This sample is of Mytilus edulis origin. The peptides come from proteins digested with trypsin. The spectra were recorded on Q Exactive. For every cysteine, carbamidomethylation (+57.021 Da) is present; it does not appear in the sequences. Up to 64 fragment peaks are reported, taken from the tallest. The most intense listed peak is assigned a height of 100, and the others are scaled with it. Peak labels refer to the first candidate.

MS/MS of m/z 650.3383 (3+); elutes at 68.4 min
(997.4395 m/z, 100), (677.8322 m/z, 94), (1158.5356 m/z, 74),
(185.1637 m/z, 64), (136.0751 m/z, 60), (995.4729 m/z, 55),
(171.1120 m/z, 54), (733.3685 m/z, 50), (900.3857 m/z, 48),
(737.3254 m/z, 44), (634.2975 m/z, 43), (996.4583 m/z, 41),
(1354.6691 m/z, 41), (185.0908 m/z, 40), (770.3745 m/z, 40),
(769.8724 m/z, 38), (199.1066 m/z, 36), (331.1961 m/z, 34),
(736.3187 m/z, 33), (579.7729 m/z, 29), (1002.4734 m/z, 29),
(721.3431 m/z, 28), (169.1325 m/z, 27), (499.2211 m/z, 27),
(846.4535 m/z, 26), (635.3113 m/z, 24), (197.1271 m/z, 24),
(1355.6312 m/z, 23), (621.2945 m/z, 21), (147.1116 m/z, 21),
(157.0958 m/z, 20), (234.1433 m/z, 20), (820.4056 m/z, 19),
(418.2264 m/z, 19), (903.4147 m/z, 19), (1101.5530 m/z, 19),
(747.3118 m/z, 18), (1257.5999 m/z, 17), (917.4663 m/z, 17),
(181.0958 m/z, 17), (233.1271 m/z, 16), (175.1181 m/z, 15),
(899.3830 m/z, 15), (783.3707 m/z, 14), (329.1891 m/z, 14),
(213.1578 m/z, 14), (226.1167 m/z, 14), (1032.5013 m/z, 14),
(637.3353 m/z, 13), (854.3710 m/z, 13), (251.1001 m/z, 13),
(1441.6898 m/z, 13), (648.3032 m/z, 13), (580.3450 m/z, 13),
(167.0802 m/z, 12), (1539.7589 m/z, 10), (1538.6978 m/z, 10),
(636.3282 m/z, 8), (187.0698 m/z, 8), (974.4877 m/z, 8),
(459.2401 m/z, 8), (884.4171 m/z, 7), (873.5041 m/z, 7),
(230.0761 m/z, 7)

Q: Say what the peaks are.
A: {"136.0751": "imm. Y", "147.1116": "y1", "185.1637": "a2", "213.1578": "b2", "234.1433": "y2", "579.7729": "y10²⁺", "580.3450": "y5", "677.8322": "y12²⁺", "721.3431": "y13²⁺", "769.8724": "y14²⁺", "770.3745": "y14²⁺ iso1", "820.4056": "y15²⁺", "995.4729": "y9", "1158.5356": "y10", "1257.5999": "y11", "1354.6691": "y12", "1441.6898": "y13"}

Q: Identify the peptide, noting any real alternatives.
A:
1. VLPTPSPVYGENDKFASK (0.99)

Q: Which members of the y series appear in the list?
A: y1, y2, y5, y9, y10, y11, y12, y13, y14 and y15.

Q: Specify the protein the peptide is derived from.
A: Breast carcinoma-amplified sequence 3,Breast carcinoma-amplified sequence 3 homolog (MEDL_20524, A0A8S3RC79), residues 121 to 138.

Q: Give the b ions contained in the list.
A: b2.

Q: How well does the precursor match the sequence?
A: Since the calculated m/z is 650.3387, the error works out to -0.6 ppm.